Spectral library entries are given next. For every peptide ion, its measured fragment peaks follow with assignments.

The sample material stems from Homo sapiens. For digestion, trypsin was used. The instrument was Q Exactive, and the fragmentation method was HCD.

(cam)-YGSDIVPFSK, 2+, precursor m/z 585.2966
110.071	28	?
120.081	69	Imm-F
129.102	154	y1-H2O
130.086	49	y1-NH3
136.076	257	Imm-Y
137.104	28	?
137.116	187	?
141.102	24	?
147.113	70	y1
148.075	298	?
155.127	54	?
171.112	30	?
177.102	29	?
183.149	25	?
185.128	43	?
193.097	999	a1
197.129	26	VP internal
197.164	30	?
201.123	248	DI-CO internal
205.097	115	?
212.148	24	?
216.133	51	y2-H2O
217.134	76	PF-CO internal
229.118	96	DI internal
232.111	93	?
233.092	57	?
234.145	200	y2
234.169	86	?
245.128	68	PF internal
250.118	96	a2
260.110	26	?
272.159	25	?
278.113	126	b2
316.151	44	SDI internal
332.160	81	PFS internal
345.176	36	?
356.201	30	?
373.172	40	GSDI internal
381.213	76	y3
391.198	32	?
417.138	34	?
435.150	75	?
457.249	52	?
460.255	48	y4-H2O
472.240	25	?
478.265	668	y4
480.171	133	b4
525.262	24	?
528.273	49	?
565.260	30	a5
577.332	81	y5
593.255	26	b5
657.329	53	?
690.419	27	y6
691.333	52	?
770.409	24	?
805.449	28	y7
815.446	36	?
820.499	30	?
821.504	80	?
827.432	85	?
829.475	38	?
892.479	39	y8
949.496	60	y9
Confidence in the match: 90%